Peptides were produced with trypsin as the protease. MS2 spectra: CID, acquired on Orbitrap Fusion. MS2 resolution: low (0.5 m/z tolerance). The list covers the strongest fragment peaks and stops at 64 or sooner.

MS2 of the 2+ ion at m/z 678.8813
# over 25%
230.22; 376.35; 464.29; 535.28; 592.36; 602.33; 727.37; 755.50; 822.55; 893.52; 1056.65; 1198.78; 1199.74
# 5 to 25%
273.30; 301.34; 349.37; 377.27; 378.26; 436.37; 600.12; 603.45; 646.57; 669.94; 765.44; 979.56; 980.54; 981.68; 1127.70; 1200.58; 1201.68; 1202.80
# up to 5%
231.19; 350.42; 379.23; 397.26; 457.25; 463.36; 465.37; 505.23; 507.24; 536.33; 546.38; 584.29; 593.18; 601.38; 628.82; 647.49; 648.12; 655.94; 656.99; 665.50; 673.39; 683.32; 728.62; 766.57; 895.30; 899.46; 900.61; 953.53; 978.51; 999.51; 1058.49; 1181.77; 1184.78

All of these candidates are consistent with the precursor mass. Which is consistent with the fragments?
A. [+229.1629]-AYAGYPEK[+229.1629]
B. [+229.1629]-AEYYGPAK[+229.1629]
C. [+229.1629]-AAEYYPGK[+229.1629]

[+229.1629]-AYAGYPEK[+229.1629], labeled A. Match counts for b and y ions: 13 for A, 7 for B and 4 for C.

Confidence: 99%
Peak annotations: 273.30 [a1]; 301.34 [b1]; 376.35 [y1]; 436.37 [a2]; 464.29 [b2]; 465.37 [b2 13C]; 505.23 [y2]; 507.24 [a3]; 535.28 [b3]; 536.33 [b3 13C]; 592.36 [b4]; 593.18 [b4 13C]; 602.33 [y3]; 603.45 [y3 13C]; 669.94 [parent-18(2+)]; 727.37 [a5]; 755.50 [b5]; 765.44 [y4]; 766.57 [y4 13C]; 822.55 [y5]; 893.52 [y6]; 953.53 [a7]; 981.68 [b7]; 1056.65 [y7]